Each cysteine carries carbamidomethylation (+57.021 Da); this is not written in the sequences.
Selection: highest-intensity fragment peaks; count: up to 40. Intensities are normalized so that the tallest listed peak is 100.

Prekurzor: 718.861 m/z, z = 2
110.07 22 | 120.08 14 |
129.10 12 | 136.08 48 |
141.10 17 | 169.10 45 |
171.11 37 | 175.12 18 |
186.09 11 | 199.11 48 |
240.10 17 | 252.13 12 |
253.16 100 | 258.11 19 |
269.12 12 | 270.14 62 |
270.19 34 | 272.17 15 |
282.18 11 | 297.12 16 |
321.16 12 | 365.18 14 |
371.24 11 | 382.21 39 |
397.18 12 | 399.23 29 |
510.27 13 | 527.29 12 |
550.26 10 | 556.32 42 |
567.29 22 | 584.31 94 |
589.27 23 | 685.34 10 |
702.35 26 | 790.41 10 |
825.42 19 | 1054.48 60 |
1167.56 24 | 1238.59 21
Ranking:
1. TPALGGDTVWTYR: good
Monoisotopic mass: 1435.7096 Da
Share of listed intensity explained: 35%
Bonds covered: 5 of 12
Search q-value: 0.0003
From protein: Lipoprotein SmpA/OmlA domain-containing protein (NITMOv2_4805, A0A0K2GJP1)
Species: Nitrospira moscoviensis
Order taken from the database: T1-P2, G5-D7, T8-Y12
Peak assignments:
110.07 22 ? | 120.08 14 ? |
129.10 12 ? | 136.08 48 immonium Y |
141.10 17 ? | 169.10 45 ? |
171.11 37 a2 | 175.12 18 y1 |
186.09 11 ? | 199.11 48 b2 |
240.10 17 ? | 252.13 12 b3-H2O |
253.16 100 ? | 258.11 19 ? |
269.12 12 ? | 270.14 62 b3 |
270.19 34 ? | 272.17 15 ? |
282.18 11 internal PAL | 297.12 16 ? |
321.16 12 y2-NH3 | 365.18 14 ? |
371.24 11 ? | 382.21 39 ? |
397.18 12 ? | 399.23 29 ? |
510.27 13 ? | 527.29 12 ? |
550.26 10 ? | 556.32 42 ? |
567.29 22 ? | 584.31 94 ? |
589.27 23 ? | 685.34 10 ? |
702.35 26 ? | 790.41 10 ? |
825.42 19 y6 | 1054.48 60 y9 |
1167.56 24 y10 | 1238.59 21 y11

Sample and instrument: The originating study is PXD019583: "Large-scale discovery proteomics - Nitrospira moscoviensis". Species: Nitrospira moscoviensis. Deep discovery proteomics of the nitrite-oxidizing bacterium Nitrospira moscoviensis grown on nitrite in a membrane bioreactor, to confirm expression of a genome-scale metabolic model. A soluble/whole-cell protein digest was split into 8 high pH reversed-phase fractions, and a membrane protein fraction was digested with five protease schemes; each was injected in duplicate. The sample: run type: fraction series; strain: M-1; genome: NZ_CP011801.1; material: cells; medium: NOB mineral salts medium with nitrite; setting: membrane bioreactor, steady state; extract: soluble protein fraction, high pH reversed-phase fractionated; fraction: high pH fraction 4. The digest was prepared with trypsin. Mass spectrometer: Q Exactive.